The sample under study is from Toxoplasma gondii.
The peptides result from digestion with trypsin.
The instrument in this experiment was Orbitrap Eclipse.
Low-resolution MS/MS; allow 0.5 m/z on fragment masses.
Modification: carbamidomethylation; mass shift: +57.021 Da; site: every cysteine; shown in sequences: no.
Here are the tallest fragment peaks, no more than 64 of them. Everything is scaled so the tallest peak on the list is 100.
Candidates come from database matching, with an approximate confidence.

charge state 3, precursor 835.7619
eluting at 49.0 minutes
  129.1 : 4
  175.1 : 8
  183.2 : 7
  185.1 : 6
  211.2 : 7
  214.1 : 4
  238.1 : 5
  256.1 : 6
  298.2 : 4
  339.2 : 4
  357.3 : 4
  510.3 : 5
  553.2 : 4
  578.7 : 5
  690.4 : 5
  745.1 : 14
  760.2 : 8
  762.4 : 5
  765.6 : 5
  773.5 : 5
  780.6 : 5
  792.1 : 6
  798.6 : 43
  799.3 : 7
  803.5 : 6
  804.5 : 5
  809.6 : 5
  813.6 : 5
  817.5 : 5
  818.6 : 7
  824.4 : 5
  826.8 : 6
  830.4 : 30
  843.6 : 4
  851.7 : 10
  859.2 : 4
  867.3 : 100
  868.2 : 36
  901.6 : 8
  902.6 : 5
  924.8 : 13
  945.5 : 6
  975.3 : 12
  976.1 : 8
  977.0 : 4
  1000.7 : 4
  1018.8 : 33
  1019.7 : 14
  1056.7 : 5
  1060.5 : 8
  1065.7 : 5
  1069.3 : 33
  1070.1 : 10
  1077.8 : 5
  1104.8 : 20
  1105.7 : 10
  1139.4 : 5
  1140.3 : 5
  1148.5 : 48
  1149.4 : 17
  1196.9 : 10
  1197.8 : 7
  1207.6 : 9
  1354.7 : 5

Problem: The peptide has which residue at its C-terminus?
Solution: Residue: arginine (R).

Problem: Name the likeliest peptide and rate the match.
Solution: LPSATSTDPQLLSQAAEREPTHR, 99%

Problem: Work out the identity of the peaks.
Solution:
- y1, 175.1
- a2, 183.2
- b2, 211.2
- b3, 298.2
- y4, 510.3
- b8, 773.5
- y14++, 818.6
- y15++, 867.3
- y16++, 924.8
- y17++, 975.3
- y18++, 1018.8
- y19++, 1069.3
- y20++, 1104.8
- y21++, 1148.5
- y22++, 1196.9
- b12-NH3, 1207.6

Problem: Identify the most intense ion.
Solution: That's y15++ at m/z 867.3, in other words the last 15 residues (PQLLSQAAEREPTHR), charge 2+.